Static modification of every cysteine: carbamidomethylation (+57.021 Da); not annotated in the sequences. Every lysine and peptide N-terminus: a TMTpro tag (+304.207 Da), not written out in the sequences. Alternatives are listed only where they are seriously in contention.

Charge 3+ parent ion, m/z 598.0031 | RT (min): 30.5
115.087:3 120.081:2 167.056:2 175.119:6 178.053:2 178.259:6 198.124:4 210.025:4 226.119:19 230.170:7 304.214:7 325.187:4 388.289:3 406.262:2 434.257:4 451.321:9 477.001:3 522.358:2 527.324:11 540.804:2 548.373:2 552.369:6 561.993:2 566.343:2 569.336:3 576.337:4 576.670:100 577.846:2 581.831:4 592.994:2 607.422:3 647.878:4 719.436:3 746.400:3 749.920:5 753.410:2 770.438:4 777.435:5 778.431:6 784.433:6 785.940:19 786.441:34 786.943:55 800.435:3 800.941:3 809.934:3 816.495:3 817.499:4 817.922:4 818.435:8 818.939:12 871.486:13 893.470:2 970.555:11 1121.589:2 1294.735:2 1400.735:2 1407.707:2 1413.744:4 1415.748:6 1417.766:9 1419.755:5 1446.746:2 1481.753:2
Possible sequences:
  EGM(+15.99)TAFVEKR (prob. 90%)
Modified residues: oxidation on M3
Theoretical neutral mass: 1790.9846 Da
Precursor error: +1.6 ppm
Explained intensity: 33%
Bond coverage: 5 of 9
Protein: Enoyl-CoA hydratase, mitochondrial (Echs1, Q8BH95)
Taxon: Mus musculus
Neutral mass: 1790.987 Da
Order not shown by the fragments: G2-M3, A5-E8
Peak identities:
mz,ion
120.081,imm(F)
175.119,y1
304.214,y2^2
406.262,a1
434.257,b1
527.324,y6^2
569.336,y7-17^2
576.670,precursor-64^3
577.846,y7^2
607.422,y2
719.436,y3-17
746.400,b5-64
800.435,b9-18^2
800.941,b9-18^2 iso1
893.470,b6-64
1121.589,b8-64

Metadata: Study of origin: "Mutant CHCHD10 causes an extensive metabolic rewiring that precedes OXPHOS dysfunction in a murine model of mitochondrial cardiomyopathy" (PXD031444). Material from Mus musculus was analysed. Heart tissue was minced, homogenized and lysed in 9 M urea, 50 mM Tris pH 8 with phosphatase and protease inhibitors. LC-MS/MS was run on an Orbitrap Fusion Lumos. Experimental condition: material: heart. Digestion of the proteins employed trypsin. Instrument: Orbitrap Fusion Lumos (fragmentation by HCD).